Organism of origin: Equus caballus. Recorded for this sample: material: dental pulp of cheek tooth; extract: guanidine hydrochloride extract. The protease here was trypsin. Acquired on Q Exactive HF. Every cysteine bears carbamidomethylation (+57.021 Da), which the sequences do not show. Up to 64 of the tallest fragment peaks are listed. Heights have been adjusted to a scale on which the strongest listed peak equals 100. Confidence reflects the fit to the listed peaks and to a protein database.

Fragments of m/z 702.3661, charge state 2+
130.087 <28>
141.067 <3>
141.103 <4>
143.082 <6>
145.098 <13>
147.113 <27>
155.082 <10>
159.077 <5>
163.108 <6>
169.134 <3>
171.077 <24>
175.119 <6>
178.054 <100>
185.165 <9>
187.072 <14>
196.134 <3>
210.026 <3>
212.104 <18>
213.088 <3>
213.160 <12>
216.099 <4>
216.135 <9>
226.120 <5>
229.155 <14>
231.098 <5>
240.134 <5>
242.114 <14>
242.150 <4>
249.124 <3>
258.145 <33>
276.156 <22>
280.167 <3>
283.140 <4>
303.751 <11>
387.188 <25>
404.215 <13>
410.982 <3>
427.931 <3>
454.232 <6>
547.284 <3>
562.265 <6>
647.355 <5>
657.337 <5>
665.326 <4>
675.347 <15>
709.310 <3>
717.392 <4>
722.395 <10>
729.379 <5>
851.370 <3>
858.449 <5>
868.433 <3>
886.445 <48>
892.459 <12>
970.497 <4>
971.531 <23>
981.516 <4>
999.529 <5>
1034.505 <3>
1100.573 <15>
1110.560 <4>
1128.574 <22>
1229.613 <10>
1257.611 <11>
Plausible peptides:
  EFRELPNIEEK: 0.99
PTMs: none
Chemical formula: C62H98N16O21
Calculated monoisotopic mass: 1402.7092 Da
Matched intensity: 46%
Protein: Collagen alpha-3(VI) chain (COL6A3, A0A5F5PTP6)
Location: 1704-1714
Observed mass: 1402.718 Da
Residues whose order the peaks leave open: E1-E4, P6-N7
Fragment assignments: 130.09 y(1)-NH3, 147.11 y(1), 249.12 a(2), 258.15 y(2)-H2O, 276.16 y(2), 387.19 y(3)-H2O, 454.23 internal ELPN, 562.27 b(4), 647.36 a(5), 657.34 b(5)-H2O, 675.35 b(5), 729.38 y(6), 858.45 a(7), 868.43 b(7)-H2O, 886.45 b(7), 971.53 a(8), 981.52 b(8)-H2O, 999.53 b(8), 1100.57 a(9), 1110.56 b(9)-H2O, 1128.57 b(9), 1229.61 a(10), 1257.61 b(10)